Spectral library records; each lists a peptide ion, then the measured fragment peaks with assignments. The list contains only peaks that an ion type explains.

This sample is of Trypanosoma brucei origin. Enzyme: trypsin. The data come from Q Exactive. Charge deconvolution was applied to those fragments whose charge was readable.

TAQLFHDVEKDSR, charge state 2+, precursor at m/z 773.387
101.071 10 immonium Q
102.055 1 immonium E
110.072 10 immonium H
112.088 1 immonium R-17
120.081 2 immonium F
173.092 2 b2
175.119 14 y1
262.152 43 y2
301.151 10 b3
414.239 4 b4
493.237 2 y8^2+
566.775 2 y9^2+
733.384 8 y6
764.385 2 precursor-18^2+
848.406 11 y7
985.478 17 y8
1132.541 15 y9
1245.607 2 y10
1284.599 2 b11
1545.760 100 precursor
Reliability: secure

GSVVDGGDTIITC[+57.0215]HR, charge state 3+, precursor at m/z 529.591
110.072 5 immonium H
117.066 5 a2
127.051 4 b2-18
133.043 5 immonium C(cam)
145.061 9 b2
158.092 3 y1-17
159.113 4 internal-SV-28
169.097 4 internal-SV-18
171.149 17 internal-VV-28
173.056 4 internal-DG
175.119 22 y1
187.108 8 internal-SV
187.144 5 internal-TI-28
189.087 3 internal-DT-28
197.129 4 internal-TI-18
199.072 2 internal-DT-18
199.145 7 internal-VV
199.181 41 internal-II-28
215.103 7 internal-VD
215.138 4 internal-TI
217.082 7 internal-DT
226.119 37 b3-18
227.176 18 internal-II
230.077 7 internal-DGG
244.129 14 b3
312.181 7 y2
331.125 5 internal-GGDT
345.104 11 internal-DGGD
450.740 4 y7^2+
472.209 16 y3
573.256 61 y4
669.315 7 y5-17
686.341 100 y5
756.362 3 y14-18^2+
799.425 30 y6
900.474 18 y7
1015.501 8 y8
1072.520 3 y9
1129.542 26 y10
1226.561 10 y11-18
1244.570 32 y11
1325.627 3 y12-18
1343.637 16 y12
Reliability: secure

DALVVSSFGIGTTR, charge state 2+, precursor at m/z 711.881
120.081 35 immonium F
143.118 6 internal-GI-28
157.134 7 internal-AL-28
158.093 4 y1-17
159.076 9 a2
171.113 7 internal-GI
171.149 6 internal-VV-28
175.119 24 y1
185.129 5 internal-AL
185.166 7 internal-LV-28
187.072 28 b2
187.108 4 internal-VS
199.144 5 internal-VV
213.160 6 internal-LV
228.134 6 internal-GIG
272.160 11 a3
300.156 77 b3
371.230 5 a4
399.225 24 b4
434.238 12 y4
498.293 3 b5
604.343 18 y6
734.389 3 y7-17
838.439 21 y8
925.475 76 y9
1006.530 5 y10-18
1024.543 100 y10
1123.613 23 y11
Reliability: secure

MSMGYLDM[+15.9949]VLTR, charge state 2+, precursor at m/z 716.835
104.054 100 immonium M
136.076 88 immonium Y
175.120 53 y1
191.085 40 a2
201.072 11 b2-18
219.080 45 b2
276.102 17 internal-SMG
276.167 19 y2
332.110 12 b3-18
352.134 11 internal-MGY
389.252 12 y3
407.144 9 b4
571.358 18 y5-64
635.361 19 y5
686.385 49 y6-64
750.383 58 y6
799.472 47 y7-64
863.472 62 y7
962.538 22 y8-64
1019.555 72 y9-64
1026.534 24 y8
1083.552 70 y9
1150.601 18 y10-64
1214.587 9 y10
Reliability: secure

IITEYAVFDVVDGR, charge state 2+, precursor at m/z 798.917
102.055 2 immonium E
112.088 4 immonium R-17
120.081 30 immonium F
136.076 43 immonium Y
143.118 5 internal-AV-28
171.113 12 internal-AV
175.119 33 y1
187.143 6 internal-IT-28
197.129 9 internal-IT-18
199.181 83 a2
203.102 5 internal-TE-28
213.088 3 internal-TE-18
215.138 7 internal-IT
227.176 58 b2
231.097 27 internal-TE
232.140 78 y2
310.212 6 b3-18
328.224 4 b3
344.182 5 internal-ITE
347.168 5 y3
394.160 24 internal-TEY
439.253 7 b4-18
446.236 3 y4
457.265 5 b4
465.199 8 internal-TEYA
545.303 47 y5
660.336 40 y6
807.399 100 y7
906.467 76 y8
977.502 90 y9
1140.564 75 y10
1269.601 26 y11
1370.666 69 y12
Reliability: secure